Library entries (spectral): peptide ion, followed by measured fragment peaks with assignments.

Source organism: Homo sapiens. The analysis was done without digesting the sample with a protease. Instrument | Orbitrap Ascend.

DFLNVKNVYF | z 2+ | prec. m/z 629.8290
110.072;0.06
118.123;0.06
119.049;0.03
120.081;0.49 [F immonium]
129.102;0.05
133.086;0.15
135.027;0.04
136.076;0.46 [Y immonium]
160.095;0.03
166.087;0.23 [y1]
177.113;0.05
184.074;0.09
188.071;0.15
205.098;0.06
207.113;0.10
213.087;0.10
215.140;0.05
223.108;0.07
231.098;0.09
235.108;0.31 [a2]
243.135;0.04
249.161;0.06
250.118;0.04
259.093;0.04
263.103;0.07 [b2]
267.110;0.06
317.177;0.06
329.150;0.09 [y2]
364.189;0.04
369.165;0.04
376.188;0.04 [b3]
409.293;0.06
426.301;0.05
427.304;0.15
444.311;0.07
445.315;0.35
462.321;0.10
463.325;0.45
490.229;0.06 [b4]
505.277;0.05 [int. KNVY]
512.289;0.04
558.347;0.04
576.356;0.17
577.237;0.07
589.301;0.09 [b5]
594.366;0.48
602.295;0.12
612.314;0.03
612.376;1.00
670.362;0.07 [y5]
690.323;0.11
705.244;0.06
789.397;0.07
813.424;0.04 [b7-H2O]
831.443;0.14 [b7]
847.566;0.08
869.436;0.07
883.481;0.04 [y7]
904.418;0.04
930.505;0.28 [b8]
933.915;0.04
984.433;0.04
1001.477;0.47
1094.572;0.04
Assignment confidence: 0.99

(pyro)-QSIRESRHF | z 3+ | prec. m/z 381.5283
110.071;0.21 [H immonium]
115.087;0.02
116.071;0.03
120.081;0.24 [F immonium]
129.102;0.09
132.102;0.02
136.076;0.14
152.071;0.05
166.087;0.05 [y1]
199.181;0.02
207.113;0.05
222.095;0.02
264.173;0.02
267.116;0.05
281.665;0.03
288.204;0.04
317.171;0.03
325.183;0.03
328.203;0.04
328.536;0.06
329.522;0.03
332.846;0.03
343.882;0.09
344.531;0.05
367.216;0.03
384.162;0.03
394.241;0.02
406.725;0.03
425.263;0.06
438.240;0.02
468.257;0.03 [b4]
506.297;0.03
506.752;0.02
507.314;0.03
507.780;0.05
562.323;0.02
569.304;0.03 [a5]
597.304;0.04 [b5]
617.321;0.03
649.356;0.04
701.361;0.03
778.397;0.04
798.413;0.03
831.425;0.06 [y6]
840.435;0.24 [b7]
849.429;0.10
857.443;0.04
898.491;0.04
900.469;0.13
945.536;0.07
949.494;0.08 [a8]
965.568;0.13
970.534;0.04
977.492;0.08 [b8]
982.592;0.08
999.559;0.03
1012.564;0.05
1013.553;0.33
1030.572;1.00
1044.606;0.04
1084.615;0.11
1125.658;0.07
1142.575;0.19 [prec]
1143.655;0.94
Assignment confidence: 0.98

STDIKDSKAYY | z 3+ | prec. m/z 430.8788
110.071;0.11
116.071;0.12
120.081;0.16
121.019;0.05
121.027;0.11
121.044;0.05
129.102;0.19
136.076;0.34 [Y immonium]
143.081;0.07
157.097;0.14
161.092;0.07 [a2]
165.055;0.05
171.113;0.11
182.081;0.08 [y1]
185.092;0.09
199.108;0.08
201.124;0.07
208.953;0.07
241.123;0.05
242.114;0.08
249.099;0.09
257.124;0.06
260.124;0.32
276.135;0.07
286.104;0.05 [b3-H2O]
319.153;0.05
341.018;0.07
343.016;0.25
344.975;0.07
346.176;0.08
351.160;0.25
361.026;0.16
363.203;0.05 [int. KAY]
371.182;0.08
373.186;0.09
373.668;0.06 [y6^2+]
404.193;0.08
413.194;0.05
414.178;0.05
415.037;0.05
422.206;0.05
433.259;0.06
474.235;0.22
491.261;0.27
496.262;0.05
501.245;0.11
574.298;0.04
584.282;0.14
585.267;0.11
602.294;1.00 [y10^2+]
645.356;0.05
654.324;0.16
659.327;0.05
707.307;0.08
723.345;0.07
725.324;0.09
742.352;0.20
746.337;0.07 [y6]
861.473;0.18
874.432;0.10 [y7]
939.303;0.06
987.510;0.08 [y8]
1102.542;0.08 [y9]
1203.412;0.07
Assignment confidence: 0.99